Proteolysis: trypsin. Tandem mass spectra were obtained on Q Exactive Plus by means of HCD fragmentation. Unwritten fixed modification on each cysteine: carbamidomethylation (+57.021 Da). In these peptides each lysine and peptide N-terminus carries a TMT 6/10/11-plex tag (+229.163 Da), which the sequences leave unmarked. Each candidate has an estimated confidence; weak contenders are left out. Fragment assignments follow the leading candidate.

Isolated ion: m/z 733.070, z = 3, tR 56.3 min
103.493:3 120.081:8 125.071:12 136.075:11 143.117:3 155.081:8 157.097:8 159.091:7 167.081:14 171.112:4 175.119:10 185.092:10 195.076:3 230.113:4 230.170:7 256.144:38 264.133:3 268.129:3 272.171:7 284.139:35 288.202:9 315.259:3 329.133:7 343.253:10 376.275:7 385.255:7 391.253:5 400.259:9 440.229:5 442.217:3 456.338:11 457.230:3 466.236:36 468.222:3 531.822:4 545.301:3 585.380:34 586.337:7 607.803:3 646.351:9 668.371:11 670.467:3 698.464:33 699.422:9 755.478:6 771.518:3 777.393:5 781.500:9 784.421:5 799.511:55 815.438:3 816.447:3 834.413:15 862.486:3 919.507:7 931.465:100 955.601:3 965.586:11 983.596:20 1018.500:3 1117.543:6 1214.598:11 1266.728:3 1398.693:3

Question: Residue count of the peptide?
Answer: 17 amino acid residues.

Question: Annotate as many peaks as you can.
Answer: 175.119 -> y1 +R | 288.202 -> y2 +L | 545.301 -> y4 +QE | 646.351 -> y5 +T | 777.393 -> y6 +M | 834.413 -> y7 +G | 931.465 -> y8 +P | 466.236 -> y8 2+ | 1117.543 -> y9 +W | 1214.598 -> y10 +P | 607.803 -> y10 2+ | 1398.693 -> y12 +PS | 343.253 -> b1 +L | 456.338 -> b2 +I | 585.380 -> b3 +E | 698.464 -> b4 +I | 799.511 -> b5 +T | 983.596 -> b7 +PS | 1266.728 -> b9 +PW | 457.230 -> y8-H2O 2+ | 781.500 -> b5-H2O | 965.586 -> b7-H2O | 315.259 -> a1 | 670.467 -> a4 | 771.518 -> a5 | 955.601 -> a7 | 155.081 -> internal PG | 157.097 -> internal PS-CO | 167.081 -> internal PS-H2O | 185.092 -> internal PS | 230.113 -> internal TQ | 256.144 -> internal PW-CO | 284.139 -> internal PW | 468.222 -> internal PSPW | 159.091 -> W immonium | 230.170 -> tag ion

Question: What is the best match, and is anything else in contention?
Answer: LIEITPSPWPGMTQELR [99%]

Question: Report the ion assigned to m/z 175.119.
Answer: The ion y1 gives the peak at m/z 175.119; it corresponds to the last residue (R), charge 1+.

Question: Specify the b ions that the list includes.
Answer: b1, b2, b3, b4, b5, b7 and b9.

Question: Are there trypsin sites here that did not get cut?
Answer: It has none.